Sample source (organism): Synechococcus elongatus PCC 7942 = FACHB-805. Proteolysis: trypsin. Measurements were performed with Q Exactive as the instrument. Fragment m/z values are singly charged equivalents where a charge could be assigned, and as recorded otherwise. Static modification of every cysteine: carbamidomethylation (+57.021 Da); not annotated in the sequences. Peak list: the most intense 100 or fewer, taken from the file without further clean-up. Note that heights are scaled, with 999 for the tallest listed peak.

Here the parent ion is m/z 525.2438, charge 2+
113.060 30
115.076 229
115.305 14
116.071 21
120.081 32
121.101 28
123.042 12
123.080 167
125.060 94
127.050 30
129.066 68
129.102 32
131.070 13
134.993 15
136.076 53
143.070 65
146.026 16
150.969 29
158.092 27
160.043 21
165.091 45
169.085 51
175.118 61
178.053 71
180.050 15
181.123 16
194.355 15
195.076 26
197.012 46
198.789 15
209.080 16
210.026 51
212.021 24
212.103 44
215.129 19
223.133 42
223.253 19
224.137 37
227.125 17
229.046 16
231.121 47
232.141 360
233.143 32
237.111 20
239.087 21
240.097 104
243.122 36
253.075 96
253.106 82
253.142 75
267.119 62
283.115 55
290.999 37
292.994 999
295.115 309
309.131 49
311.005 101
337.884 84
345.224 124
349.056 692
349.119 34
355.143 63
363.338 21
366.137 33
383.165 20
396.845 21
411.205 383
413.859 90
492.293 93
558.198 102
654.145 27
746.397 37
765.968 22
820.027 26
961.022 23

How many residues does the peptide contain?
9 residues in total.

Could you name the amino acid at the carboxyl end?
Arginine, i.e. R.

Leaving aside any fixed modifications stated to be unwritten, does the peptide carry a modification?
Yes (cyclisation to pyroglutamate on the N-terminus and oxidation on M5).

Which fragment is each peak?
232.141	y2
345.224	y3
240.097	b2
558.198	b5
492.293	y4
175.118	y1
212.103	a2
746.397	y7-64
233.143	y2 isotope
120.081	Imm-F
158.092	y1-17

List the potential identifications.
(pyro)-QQGNM(ox)FLGR
Probability: 0.98
Alternatives: none

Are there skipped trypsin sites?
None were missed.